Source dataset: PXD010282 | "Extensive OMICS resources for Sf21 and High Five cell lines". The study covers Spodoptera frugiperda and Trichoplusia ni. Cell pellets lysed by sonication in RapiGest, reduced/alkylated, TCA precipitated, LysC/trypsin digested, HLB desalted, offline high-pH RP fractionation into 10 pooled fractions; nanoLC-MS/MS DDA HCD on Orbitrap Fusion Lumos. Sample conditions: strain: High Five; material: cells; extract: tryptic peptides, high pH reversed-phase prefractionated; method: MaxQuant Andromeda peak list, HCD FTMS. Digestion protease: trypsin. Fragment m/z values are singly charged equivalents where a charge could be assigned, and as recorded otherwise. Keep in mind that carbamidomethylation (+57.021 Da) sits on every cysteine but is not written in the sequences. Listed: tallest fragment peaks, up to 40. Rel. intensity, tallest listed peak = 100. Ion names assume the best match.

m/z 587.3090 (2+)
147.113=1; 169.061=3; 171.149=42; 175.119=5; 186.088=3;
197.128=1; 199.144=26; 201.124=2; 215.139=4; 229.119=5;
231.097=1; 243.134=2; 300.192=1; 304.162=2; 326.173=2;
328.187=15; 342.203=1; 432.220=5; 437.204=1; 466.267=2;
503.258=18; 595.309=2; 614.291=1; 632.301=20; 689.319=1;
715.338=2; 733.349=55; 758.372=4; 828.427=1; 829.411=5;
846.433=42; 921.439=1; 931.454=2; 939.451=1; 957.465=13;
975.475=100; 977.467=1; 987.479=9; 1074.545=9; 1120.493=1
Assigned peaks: 171.149 is a2, 175.119 is y1, 197.128 is internal LT-H2O, 199.144 is b2, 201.124 is internal VE-CO, 215.139 is internal LT, 229.119 is internal VE, 231.097 is internal TE, 243.134 is internal EL, 300.192 is a3, 304.162 is y2, 328.187 is b3, 342.203 is internal VEL, 432.220 is y3, 503.258 is y4, 614.291 is y5-H2O, 632.301 is y5, 715.338 is y6-H2O, 733.349 is y6, 828.427 is y7-H2O, 829.411 is y7-NH3, 846.433 is y7, 957.465 is y8-H2O, 975.475 is y8, 1074.545 is y9
Proposed sequence: VVELTEAQER
Reliability: 0.99
Mods: none
Monoisotopic mass: 1172.6037 Da
Error: -0.2 ppm
Intensity explained: 92%
Bonds covered: 9 of 9
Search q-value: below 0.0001
Protein: Nucleoprotein TPR (LOC113495827, A0A7E5VQQ7)
Location: 604-613
Protein's organism: Trichoplusia ni